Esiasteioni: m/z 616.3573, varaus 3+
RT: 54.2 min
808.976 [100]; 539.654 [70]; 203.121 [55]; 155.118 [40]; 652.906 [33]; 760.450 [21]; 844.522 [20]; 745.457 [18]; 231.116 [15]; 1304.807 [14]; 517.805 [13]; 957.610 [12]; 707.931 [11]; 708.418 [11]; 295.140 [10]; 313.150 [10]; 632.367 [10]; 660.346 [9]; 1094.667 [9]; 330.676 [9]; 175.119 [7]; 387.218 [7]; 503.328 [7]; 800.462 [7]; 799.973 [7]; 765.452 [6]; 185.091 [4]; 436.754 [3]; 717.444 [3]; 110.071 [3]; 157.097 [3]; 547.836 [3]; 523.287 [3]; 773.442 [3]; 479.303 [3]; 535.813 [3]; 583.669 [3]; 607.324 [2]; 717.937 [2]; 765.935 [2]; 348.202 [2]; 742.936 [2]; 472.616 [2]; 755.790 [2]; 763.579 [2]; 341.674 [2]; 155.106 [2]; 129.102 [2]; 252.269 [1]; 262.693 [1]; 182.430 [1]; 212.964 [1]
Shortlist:
#1 VMPSQPLHIVLESLKR [firm]
Molecular formula: C83H143N23O22S; Monoisotopic mass: 1846.0499 Da; Explained intensity: 80%; Protein match: Dual specificity protein phosphatase 10 (DUSP10, Q9Y6W6); Protein positions: 246-261; Species: Homo sapiens; Order not shown by the fragments: V1-M2, S4-Q5, P6-L7, S13-K15
Annotated peaks:
m/z 110.071: imm(H)
m/z 157.097: int. PS-CO
m/z 175.119: y1
m/z 185.091: int. PS
m/z 203.121: a2
m/z 231.116: b2
m/z 295.140: int. PSQ-H2O
m/z 313.150: int. PSQ
m/z 348.202: int. PLH
m/z 479.303: y8²⁺
m/z 503.328: y4
m/z 523.287: int. PSQPL
m/z 539.654: y14³⁺
m/z 547.836: y9²⁺
m/z 632.367: y5
m/z 652.906: y11²⁺
m/z 660.346: int. PSQPLH
m/z 707.931: y12-H2O²⁺
m/z 708.418: y12-NH3²⁺
m/z 745.457: y6
m/z 760.450: y13²⁺
m/z 799.973: y14-H2O²⁺
m/z 800.462: y14-NH3²⁺
m/z 808.976: y14²⁺
m/z 844.522: y7
m/z 957.610: y8
m/z 1094.667: y9
m/z 1304.807: y11

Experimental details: The material is from Homo sapiens. The proteins were cleaved with trypsin. Frag. method: HCD.